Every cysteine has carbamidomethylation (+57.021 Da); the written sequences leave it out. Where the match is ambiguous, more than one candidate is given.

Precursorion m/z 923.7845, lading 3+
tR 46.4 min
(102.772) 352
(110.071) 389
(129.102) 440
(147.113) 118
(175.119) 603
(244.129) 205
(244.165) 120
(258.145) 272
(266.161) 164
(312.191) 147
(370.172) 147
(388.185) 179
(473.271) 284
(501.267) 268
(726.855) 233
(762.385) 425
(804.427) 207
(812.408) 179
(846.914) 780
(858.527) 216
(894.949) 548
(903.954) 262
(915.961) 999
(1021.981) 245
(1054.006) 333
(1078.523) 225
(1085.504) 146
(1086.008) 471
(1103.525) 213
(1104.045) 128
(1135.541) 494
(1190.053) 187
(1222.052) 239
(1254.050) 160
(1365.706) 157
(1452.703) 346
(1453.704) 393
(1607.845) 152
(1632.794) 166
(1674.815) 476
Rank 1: SGVSGIVGM[Oxidation]EVDGLPFHNTHAEMIQK
Estimated confidence: low, 60%
Not ruled out: something unlisted (low, 40%)
Annotation:
(102.772) 352 [?]
(110.071) 389 [imm. H]
(129.102) 440 [y1-H2O]
(147.113) 118 [y1]
(175.119) 603 [?]
(244.129) 205 [b3]
(244.165) 120 [?]
(258.145) 272 [y2-NH3]
(266.161) 164 [?]
(312.191) 147 [?]
(370.172) 147 [b5-H2O]
(388.185) 179 [b5]
(473.271) 284 [a6]
(501.267) 268 [b6]
(726.855) 233 [y12^2]
(762.385) 425 [?]
(804.427) 207 [?]
(812.408) 179 [?]
(846.914) 780 [?]
(858.527) 216 [?]
(894.949) 548 [?]
(903.954) 262 [?]
(915.961) 999 [?]
(1021.981) 245 [?]
(1054.006) 333 [?]
(1078.523) 225 [?]
(1085.504) 146 [y19^2]
(1086.008) 471 [?]
(1103.525) 213 [?]
(1104.045) 128 [?]
(1135.541) 494 [?]
(1190.053) 187 [?]
(1222.052) 239 [?]
(1254.050) 160 [?]
(1365.706) 157 [?]
(1452.703) 346 [y12]
(1453.704) 393 [y12+i]
(1607.845) 152 [?]
(1632.794) 166 [?]
(1674.815) 476 [?]

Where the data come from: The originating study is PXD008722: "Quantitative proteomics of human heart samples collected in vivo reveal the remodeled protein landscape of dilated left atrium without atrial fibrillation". Sample from Homo sapiens. Sample details: material: right atrium biopsy; clinical group: mitral valve regurgitation; fraction: 6. Digest: trypsin. Precursors were fragmented using HCD; instrument: Q Exactive.